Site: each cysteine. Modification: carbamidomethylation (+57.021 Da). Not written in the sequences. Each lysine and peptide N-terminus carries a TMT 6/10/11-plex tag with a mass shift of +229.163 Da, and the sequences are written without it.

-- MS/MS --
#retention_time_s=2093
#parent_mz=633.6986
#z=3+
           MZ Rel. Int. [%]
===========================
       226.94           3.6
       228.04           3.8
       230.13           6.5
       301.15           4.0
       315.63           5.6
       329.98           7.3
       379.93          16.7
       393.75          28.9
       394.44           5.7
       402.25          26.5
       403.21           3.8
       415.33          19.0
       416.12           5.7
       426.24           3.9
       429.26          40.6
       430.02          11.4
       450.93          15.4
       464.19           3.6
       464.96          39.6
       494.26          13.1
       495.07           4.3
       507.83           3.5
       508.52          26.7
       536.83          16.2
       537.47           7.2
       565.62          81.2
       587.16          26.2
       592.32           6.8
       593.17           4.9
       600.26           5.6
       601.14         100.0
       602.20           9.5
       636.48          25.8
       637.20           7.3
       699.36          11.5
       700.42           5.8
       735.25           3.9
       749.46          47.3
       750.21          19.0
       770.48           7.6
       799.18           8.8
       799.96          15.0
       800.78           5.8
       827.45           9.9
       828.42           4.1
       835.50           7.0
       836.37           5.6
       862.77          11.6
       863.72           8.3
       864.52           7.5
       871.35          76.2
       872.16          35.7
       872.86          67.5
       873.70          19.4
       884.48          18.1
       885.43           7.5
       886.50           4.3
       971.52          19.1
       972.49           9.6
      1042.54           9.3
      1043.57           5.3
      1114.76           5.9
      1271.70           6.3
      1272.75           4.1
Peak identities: b9++ 601.14 | b8++ 565.62 | b12++ 749.46 | b4++ 429.26 | b5++ 464.96 | b3++ 393.75 | b6++ 508.52 | y3 402.25 | b10++ 636.48 | y10 971.52 | y9 884.48 | b7++ 536.83 | y14++ 799.96 | b14++ 862.77 | y6 699.36 | y8 827.45 | y10 iso1 972.49 | y11 1042.54 | b13++ 799.18 | y7 770.48 | y9 iso1 885.43 | b2++ 329.98 | b10 1271.70 | y6 iso1 700.42 | y11 iso1 1043.57 | y8 iso1 828.42 | b10 iso1 1272.75 | b1 301.15 | y3 iso1 403.21
Peptide: AKQAASGGAAPEVQR
Reliability: 0.99
Next best: nothing close
Molecular formula: C75[13C]8H141N23[15N]2O25
Calculated mass: 1898.0740 Da
Bonds covered: 13 of 14
Precursor neutral mass: 1898.074 Da

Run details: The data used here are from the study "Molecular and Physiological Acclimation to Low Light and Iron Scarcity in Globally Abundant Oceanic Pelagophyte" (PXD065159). Sample from Pelagomonas calceolata. Recorded for this sample: strain: CCMP1756; material: cells; medium: Aquil synthetic seawater; mixed conditions: iron replete, deplete and resupply at high and low light, day and night, plus pooled reference; fraction: 10. Proteolytic enzyme: trypsin. MS instrument: LTQ Orbitrap Velos | fragmentation: CID. The fragment scans are low resolution (about ±0.5 m/z).